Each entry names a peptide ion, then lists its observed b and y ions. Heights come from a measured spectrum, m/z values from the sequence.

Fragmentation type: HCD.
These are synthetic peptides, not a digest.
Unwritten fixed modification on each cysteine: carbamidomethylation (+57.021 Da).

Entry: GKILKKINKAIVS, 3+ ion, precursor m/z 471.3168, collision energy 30
106.050 [51](y1) 186.124 [80](b2) 205.118 [30](y2) 299.208 [29](b3) 334.745 [9](b6^2) 391.287 [8](b7^2) 412.292 [19](b4) 436.782 [5](y8^2) 448.308 [9](b8^2) 500.829 [8](y9^2)
512.355 [27](b9^2) 540.387 [4](b5) 547.874 [62](b10^2) 557.371 [26](y10^2) 604.416 [100](b11^2) 613.913 [53](y11^2) 631.377 [5](y6) 653.950 [34](b12^2) 744.461 [6](y7) 872.556 [7](y8)
895.609 [15](b8) 1023.704 [5](b9)

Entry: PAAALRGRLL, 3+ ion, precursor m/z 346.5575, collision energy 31
132.102 [3](y1) 169.097 [7](b2) 240.134 [3](b3) 245.186 [2](y2) 307.708 [1](y5^2) 311.171 [2](b4) 364.250 [2](y6^2) 399.769 [4](y7^2) 435.288 [29](y8^2) 453.785 [1](b9^2)
458.309 [12](y4) 470.806 [100](y9^2) 580.357 [3](b6) 793.479 [1](b8)

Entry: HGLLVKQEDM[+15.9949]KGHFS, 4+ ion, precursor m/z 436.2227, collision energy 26
106.050 [8](y1) 195.088 [11](b2) 253.118 [24](y2) 288.150 [2](y5^2) 308.172 [13](b3) 361.668 [80](y6^2) 388.742 [6](b7^2) 390.177 [2](y3) 408.189 [6](y10^3) 419.182 [5](y7^2)
421.256 [35](b4) 441.212 [2](y11^3) 447.199 [11](y4) 453.264 [6](b8^2) 483.703 [3](y8^2) 497.258 [93](b13^3) 510.777 [100](b9^2) 520.324 [26](b5) 535.608 [4](y14^3) 546.280 [7](b14^3)
547.732 [10](y9^2) 575.294 [5](y5) 584.295 [2](b10^2) 611.780 [15](y10^2) 648.419 [4](b6) 661.314 [2](y11^2) 676.853 [4](b12^2)

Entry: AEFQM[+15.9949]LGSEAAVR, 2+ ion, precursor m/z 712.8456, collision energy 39
175.119 [36](y1) 201.087 [45](b2) 274.187 [7](y2) 345.224 [11](y3) 348.155 [8](b3) 416.262 [32](y4) 476.214 [4](b4) 545.304 [12](y5) 623.249 [2](b5) 632.336 [21](y6)
689.358 [100](y7) 802.442 [64](y8) 949.477 [13](y9) 1077.536 [2](y10)

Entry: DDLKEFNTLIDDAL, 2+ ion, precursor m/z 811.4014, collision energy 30
132.102 [59](y1) 203.139 [69](y2) 231.061 [73](b2) 318.166 [20](y3) 344.145 [100](b3) 433.193 [20](y4) 482.225 [54](b8^2) 538.767 [12](b9^2) 546.277 [19](y5) 601.283 [25](b5)
748.351 [52](b6) 862.394 [21](b7) 963.442 [91](b8) 1076.526 [90](b9) 1189.610 [38](b10) 1419.664 [26](b12)

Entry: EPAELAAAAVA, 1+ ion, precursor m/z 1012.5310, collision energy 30
298.140 [91](b3) 427.182 [29](b4) 540.266 [47](b5) 611.304 [91](b6) 682.341 [100](b7) 753.378 [91](b8) 824.415 [86](b9) 923.483 [21](b10)

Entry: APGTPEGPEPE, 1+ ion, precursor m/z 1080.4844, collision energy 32
245.113 [53](y2) 327.166 [13](b4) 471.209 [12](y4) 528.230 [18](y5) 553.262 [24](b6) 610.283 [7](b7) 754.325 [100](y7) 836.378 [26](b9) 1009.447 [14](y10)

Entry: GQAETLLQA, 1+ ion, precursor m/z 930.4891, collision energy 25
186.087 [5](b2) 218.114 [17](y2) 257.124 [6](b3) 331.198 [11](y3) 386.167 [14](b4) 444.282 [9](y4) 487.215 [20](b5) 545.329 [14](y5) 600.299 [94](b6) 674.372 [3](y6)
713.383 [100](b7) 745.409 [5](y7) 841.441 [50](b8)

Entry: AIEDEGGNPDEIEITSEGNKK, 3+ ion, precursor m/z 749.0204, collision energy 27
147.113 [6](y1) 185.128 [60](b2) 275.208 [4](y2) 314.171 [14](b3) 382.201 [2](y7^2) 429.198 [12](b4) 446.272 [6](y4) 503.264 [2](y9^2) 558.241 [6](b5) 575.315 [4](y5)
624.328 [2](y11^2) 662.347 [12](y6) 730.367 [88](y13^2) 763.394 [18](y7) 787.389 [12](y14^2) 815.900 [24](y15^2) 844.410 [94](y16^2) 876.479 [18](y8) 908.932 [42](y17^2) 966.445 [68](y18^2)
1005.521 [20](y9) 1030.966 [100](y19^2) 1118.605 [8](y10) 1247.648 [4](y11) 1459.728 [16](y13)

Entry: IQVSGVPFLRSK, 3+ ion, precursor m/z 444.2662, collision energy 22
242.150 [44](b2) 341.218 [5](b3) 374.229 [49](y6^2) 390.246 [1](y3) 452.274 [5](y8^2) 485.272 [4](b5) 495.790 [28](y9^2) 503.330 [3](y4) 545.324 [100](y10^2) 584.340 [4](b6)
609.354 [22](y11^2) 650.398 [3](y5) 747.451 [20](y6)

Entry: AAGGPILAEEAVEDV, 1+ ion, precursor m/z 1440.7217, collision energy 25
467.261 [21](b6) 580.345 [57](b7) 651.382 [58](b8) 780.425 [48](b9) 790.346 [4](y7) 861.384 [12](y8) 909.468 [66](b10) 974.468 [14](y9) 980.505 [88](b11) 1079.573 [100](b12)
1184.604 [5](y11) 1208.616 [38](b13) 1241.626 [4](y12) 1298.647 [7](y13) 1323.643 [32](b14)

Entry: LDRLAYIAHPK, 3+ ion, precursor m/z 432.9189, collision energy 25
147.113 [6](y1) 191.116 [2](y3^2) 226.634 [6](y4^2) 229.118 [1](b2) 244.166 [68](y2) 249.655 [3](b4^2) 283.176 [20](y5^2) 285.174 [8](b5^2) 364.708 [16](y6^2) 366.706 [10](b6^2)
381.224 [16](y3) 385.219 [9](b3) 423.248 [2](b7^2) 452.262 [100](y4) 498.303 [10](b4) 527.296 [6](b9^2) 534.819 [12](y9^2) 565.346 [63](y5) 569.341 [74](b5) 592.333 [71](y10^2)
728.409 [22](y6) 732.404 [77](b6) 799.446 [2](y7) 845.488 [5](b7) 916.525 [9](b8)